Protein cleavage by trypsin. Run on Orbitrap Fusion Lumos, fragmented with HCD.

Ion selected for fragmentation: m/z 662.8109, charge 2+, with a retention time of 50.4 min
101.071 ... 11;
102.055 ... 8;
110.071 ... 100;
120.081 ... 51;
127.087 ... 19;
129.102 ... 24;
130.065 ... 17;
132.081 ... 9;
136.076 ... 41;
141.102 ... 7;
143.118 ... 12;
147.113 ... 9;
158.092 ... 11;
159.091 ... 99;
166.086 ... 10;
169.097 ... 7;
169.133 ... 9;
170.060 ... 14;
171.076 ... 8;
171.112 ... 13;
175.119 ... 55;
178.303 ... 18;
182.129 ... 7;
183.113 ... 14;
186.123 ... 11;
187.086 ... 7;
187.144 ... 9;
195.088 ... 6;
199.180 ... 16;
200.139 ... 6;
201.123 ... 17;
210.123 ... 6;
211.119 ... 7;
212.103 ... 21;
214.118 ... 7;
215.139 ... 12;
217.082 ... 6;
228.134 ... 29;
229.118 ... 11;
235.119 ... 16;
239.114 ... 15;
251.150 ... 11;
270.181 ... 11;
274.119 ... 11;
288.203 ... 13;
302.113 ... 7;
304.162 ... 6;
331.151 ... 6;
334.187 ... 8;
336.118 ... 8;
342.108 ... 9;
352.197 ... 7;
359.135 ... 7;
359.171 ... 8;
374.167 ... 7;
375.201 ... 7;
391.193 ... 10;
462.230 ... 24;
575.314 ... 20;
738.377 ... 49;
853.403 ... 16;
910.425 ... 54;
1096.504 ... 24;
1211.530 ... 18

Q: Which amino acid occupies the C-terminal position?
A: Arginine, symbol R.

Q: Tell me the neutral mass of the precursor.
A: 1323.607 Da, where the mass equals 2 times (m/z − 1.00728).

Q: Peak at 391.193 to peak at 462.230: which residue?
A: Peak-to-peak difference 71.037; matches alanine (A), residue mass 71.037.

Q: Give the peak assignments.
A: 175.119 y1; 304.162 y2; 391.193 y3; 462.230 y4; 575.314 y5; 738.377 y6; 853.403 y7; 910.425 y8; 1096.504 y9; 1211.530 y10; 229.118 b2; 158.092 y1-NH3; 374.167 y3-NH3; 201.123 a2; 217.082 int. SE; 274.119 int. DW-CO; 302.113 int. DW; 336.118 int. GDY; 359.135 int. DWG; 102.055 imm(E); 136.076 imm(Y); 159.091 imm(W)

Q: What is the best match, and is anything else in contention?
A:
- IDWGDYLASER | 99%

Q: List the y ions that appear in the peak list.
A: y1, y2, y3, y4, y5, y6, y7, y8, y9 and y10.